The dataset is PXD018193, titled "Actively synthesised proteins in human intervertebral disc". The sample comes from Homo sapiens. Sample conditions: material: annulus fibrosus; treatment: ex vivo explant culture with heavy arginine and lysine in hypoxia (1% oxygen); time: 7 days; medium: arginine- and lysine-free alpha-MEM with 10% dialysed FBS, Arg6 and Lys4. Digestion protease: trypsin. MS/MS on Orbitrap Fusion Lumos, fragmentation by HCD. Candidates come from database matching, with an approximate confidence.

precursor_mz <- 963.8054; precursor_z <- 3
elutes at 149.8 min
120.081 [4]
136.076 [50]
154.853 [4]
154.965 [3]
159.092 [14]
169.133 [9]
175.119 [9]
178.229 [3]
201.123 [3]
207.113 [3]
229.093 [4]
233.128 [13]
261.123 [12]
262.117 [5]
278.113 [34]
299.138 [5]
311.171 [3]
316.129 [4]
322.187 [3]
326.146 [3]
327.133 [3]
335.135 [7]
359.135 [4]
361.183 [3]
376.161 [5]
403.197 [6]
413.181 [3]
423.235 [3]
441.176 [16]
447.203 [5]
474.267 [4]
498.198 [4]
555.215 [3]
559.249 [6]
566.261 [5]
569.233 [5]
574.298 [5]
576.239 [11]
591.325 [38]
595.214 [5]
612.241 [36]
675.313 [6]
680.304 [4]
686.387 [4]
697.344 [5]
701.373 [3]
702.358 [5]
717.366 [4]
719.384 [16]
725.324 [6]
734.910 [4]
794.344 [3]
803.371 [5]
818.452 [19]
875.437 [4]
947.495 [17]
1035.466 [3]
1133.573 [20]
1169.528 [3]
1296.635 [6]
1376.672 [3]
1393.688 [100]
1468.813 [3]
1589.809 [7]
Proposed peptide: (+43.01)-AYYNGISLFNNPVPYWEVQPATFR (probable, 90%)
Modified residues: carbamylation on the N-terminus; Monoisotopic mass: 2888.3922 Da; Precursor error: +0.7 ppm; Explained intensity: 85%; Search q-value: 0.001; Source protein: Biglycan (BGN, P21810); Residues the ladder does not order: A1-Y2, S7-N11, P12-V13, P20-A21
Fragment matches:
mz,ion
120.081,imm F
136.076,imm Y
159.092,imm W
175.119,y1
201.123,IS internal
229.093,NN internal
233.128,PY-CO internal
261.123,PY internal
262.117,FN internal
278.113,b2
299.138,YY-CO internal
311.171,NPV internal
316.129,WE internal
322.187,y2
326.146,NNP internal
327.133,YY internal
335.135,YNG internal
376.161,FNN internal
413.181,a3
423.235,y3
441.176,b3
447.203,PYW internal
498.198,YYNG internal
555.215,b4
574.298,y5-NH3
591.325,y5
595.214,b5-NH3
612.241,b5
675.313,PYWEV internal
697.344,y11^2+
701.373,y6-H2O
702.358,y6-NH3
719.384,y6
725.324,b6
794.344,b7-H2O
803.371,PYWEVQ internal
818.452,y7
947.495,y8
1133.573,y9
1169.528,b10-NH3
1296.635,y10
1376.672,y11-NH3
1393.688,y11
1589.809,y13